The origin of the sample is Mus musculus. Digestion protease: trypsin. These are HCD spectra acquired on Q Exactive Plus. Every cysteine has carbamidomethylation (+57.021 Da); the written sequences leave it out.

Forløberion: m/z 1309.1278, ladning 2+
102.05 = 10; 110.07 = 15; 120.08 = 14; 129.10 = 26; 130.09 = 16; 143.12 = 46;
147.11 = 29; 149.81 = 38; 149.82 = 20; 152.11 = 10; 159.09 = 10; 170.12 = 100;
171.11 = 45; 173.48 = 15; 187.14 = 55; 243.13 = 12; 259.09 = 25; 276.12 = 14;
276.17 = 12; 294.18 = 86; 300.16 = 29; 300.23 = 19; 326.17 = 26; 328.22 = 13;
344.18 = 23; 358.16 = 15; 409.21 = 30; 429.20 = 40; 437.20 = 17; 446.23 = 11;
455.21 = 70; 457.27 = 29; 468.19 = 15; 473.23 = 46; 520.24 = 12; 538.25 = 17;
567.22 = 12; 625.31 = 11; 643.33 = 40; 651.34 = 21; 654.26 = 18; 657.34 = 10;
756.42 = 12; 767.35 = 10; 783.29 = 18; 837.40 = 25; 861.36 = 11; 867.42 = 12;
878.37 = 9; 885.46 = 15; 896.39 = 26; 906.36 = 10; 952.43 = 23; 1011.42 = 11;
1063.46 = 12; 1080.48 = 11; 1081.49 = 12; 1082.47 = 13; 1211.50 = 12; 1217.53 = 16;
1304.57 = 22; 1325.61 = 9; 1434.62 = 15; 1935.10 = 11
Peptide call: AVEEK[+86.0368]IEWLESHQDADIEDFK, 90%
Formula: C116H173N27O42 | Mass error: +6.8 ppm | Cleavages seen: 16 of 20 | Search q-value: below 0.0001
Annotation:
y1: 147.11
y2: 294.18
y3: 409.21
y4: 538.25
y5: 651.34
y7: 837.40
y8: 952.43
y9: 1080.48
y10: 1217.53
y11: 1304.57
b2: 171.11
b3: 300.16
b4: 429.20
b5: 643.33
b6: 756.42
b7: 885.46
b10 2+: 657.34
y1-H2O: 129.10
y1-NH3: 130.09
y2-H2O: 276.17
y4-H2O: 520.24
y9-NH3: 1063.46
b5-H2O: 625.31
a2: 143.12
internal-IE: 243.13
internal-EE: 259.09
internal-K[+86.0368]I-CO: 300.23
internal-EK[+86.0368]-H2O: 326.17
internal-K[+86.0368]I: 328.22
internal-EK[+86.0368]: 344.18
internal-VEE: 358.16
internal-EEK[+86.0368]-H2O: 455.21
internal-EK[+86.0368]I: 457.27
internal-SHQD: 468.19
internal-EEK[+86.0368]: 473.23
Imm-E: 102.05
Imm-H: 110.07
Imm-F: 120.08
Imm-W: 159.09